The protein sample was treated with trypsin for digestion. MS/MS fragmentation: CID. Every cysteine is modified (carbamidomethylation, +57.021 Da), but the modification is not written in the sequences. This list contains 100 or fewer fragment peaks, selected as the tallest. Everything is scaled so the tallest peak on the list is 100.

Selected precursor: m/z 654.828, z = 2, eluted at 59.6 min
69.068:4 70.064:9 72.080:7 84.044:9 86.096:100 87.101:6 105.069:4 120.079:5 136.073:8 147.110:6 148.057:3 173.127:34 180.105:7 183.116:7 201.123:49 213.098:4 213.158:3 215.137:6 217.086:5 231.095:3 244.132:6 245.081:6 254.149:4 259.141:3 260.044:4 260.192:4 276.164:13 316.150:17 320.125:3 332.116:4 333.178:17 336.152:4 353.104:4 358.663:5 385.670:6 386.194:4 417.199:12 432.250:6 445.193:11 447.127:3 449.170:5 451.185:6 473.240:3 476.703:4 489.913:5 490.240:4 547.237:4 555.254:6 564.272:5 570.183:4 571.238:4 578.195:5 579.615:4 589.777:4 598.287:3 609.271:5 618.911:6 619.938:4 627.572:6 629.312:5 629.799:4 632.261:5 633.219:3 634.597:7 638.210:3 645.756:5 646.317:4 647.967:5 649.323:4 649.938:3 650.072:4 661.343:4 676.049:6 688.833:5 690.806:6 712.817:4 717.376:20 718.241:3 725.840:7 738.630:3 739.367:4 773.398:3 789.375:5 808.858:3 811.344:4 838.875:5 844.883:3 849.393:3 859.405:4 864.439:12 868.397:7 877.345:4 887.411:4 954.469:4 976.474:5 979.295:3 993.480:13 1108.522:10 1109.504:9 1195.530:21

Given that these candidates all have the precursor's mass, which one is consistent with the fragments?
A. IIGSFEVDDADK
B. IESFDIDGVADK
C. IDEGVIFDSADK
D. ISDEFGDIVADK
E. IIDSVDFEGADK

Answer: D, ISDEFGDIVADK.

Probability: 90%
Marked peaks:
ion	m/z
imm(V)	72.080
imm(E-18)	84.044
imm(L/I)	86.096
imm(L/I) iso1	87.101
imm(F)	120.079
a2	173.127
b2-18	183.116
b2	201.123
internal IV	213.158
y2-18	244.132
b3	316.150
internal FGD	320.125
y3	333.178
a4	417.199
y4	432.250
b4	445.193
internal DEFG	449.170
y11^2+	598.287
precursor-17^2+	646.317
y7	717.376
y8	864.439
b9	976.474
y9	993.480
y10	1108.522
y11	1195.530